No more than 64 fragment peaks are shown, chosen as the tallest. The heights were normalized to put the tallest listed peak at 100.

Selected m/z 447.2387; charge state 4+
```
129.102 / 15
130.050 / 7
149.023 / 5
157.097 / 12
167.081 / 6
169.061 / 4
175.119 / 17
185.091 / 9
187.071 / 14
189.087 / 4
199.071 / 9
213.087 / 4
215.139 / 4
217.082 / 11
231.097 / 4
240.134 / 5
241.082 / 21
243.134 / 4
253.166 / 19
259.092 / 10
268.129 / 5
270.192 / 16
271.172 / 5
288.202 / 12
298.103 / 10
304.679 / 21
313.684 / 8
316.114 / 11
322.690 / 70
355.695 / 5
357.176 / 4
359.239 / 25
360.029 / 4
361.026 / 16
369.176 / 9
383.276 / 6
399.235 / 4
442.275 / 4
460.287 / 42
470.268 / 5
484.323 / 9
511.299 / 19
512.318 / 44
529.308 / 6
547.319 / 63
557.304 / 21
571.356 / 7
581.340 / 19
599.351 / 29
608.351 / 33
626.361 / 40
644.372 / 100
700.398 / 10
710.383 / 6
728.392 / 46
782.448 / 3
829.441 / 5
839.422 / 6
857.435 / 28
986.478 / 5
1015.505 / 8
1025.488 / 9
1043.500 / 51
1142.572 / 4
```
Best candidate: IRLESEEEGVPSTAIR [99%]
Monoisotopic mass: 1784.9268 Da
Bonds covered: 14 of 15
Taxon: Homo sapiens
Precursor neutral mass: 1784.926 Da
Interpreted peaks: 175.119 = y1 | 288.202 = y2 | 359.239 = y3 | 460.287 = y4 | 547.319 = y5 | 644.372 = y6 | 322.690 = y6 2+ | 270.192 = b2 | 383.276 = b3 | 512.318 = b4 | 599.351 = b5 | 728.392 = b6 | 857.435 = b7 | 986.478 = b8 | 1043.500 = b9 | 1142.572 = b10 | 442.275 = y4-H2O | 529.308 = y5-H2O | 626.361 = y6-H2O | 313.684 = y6-H2O 2+ | 782.448 = y8-H2O | 253.166 = b2-NH3 | 581.340 = b5-H2O | 710.383 = b6-H2O | 355.695 = b6-H2O 2+ | 839.422 = b7-H2O | 1025.488 = b9-H2O | 484.323 = a4 | 571.356 = a5 | 700.398 = a6 | 829.441 = a7 | 1015.505 = a9 | 129.102 = internal GV-CO | 157.097 = internal GV | 167.081 = internal PS-H2O | 169.061 = internal EG-H2O | 185.091 = internal PS | 187.071 = internal EG | 189.087 = internal ST | 199.071 = internal ES-H2O | 215.139 = internal LE-CO | 217.082 = internal ES | 231.097 = internal EE-CO | 241.082 = internal EE-H2O | 243.134 = internal LE | 259.092 = internal EE | 298.103 = internal EEG-H2O | 316.114 = internal EEG | 357.176 = internal PSTA | 399.235 = internal RLE

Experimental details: The sample was sourced from Homo sapiens. Enzyme used for proteolysis: trypsin. Ion dissociation was performed by HCD.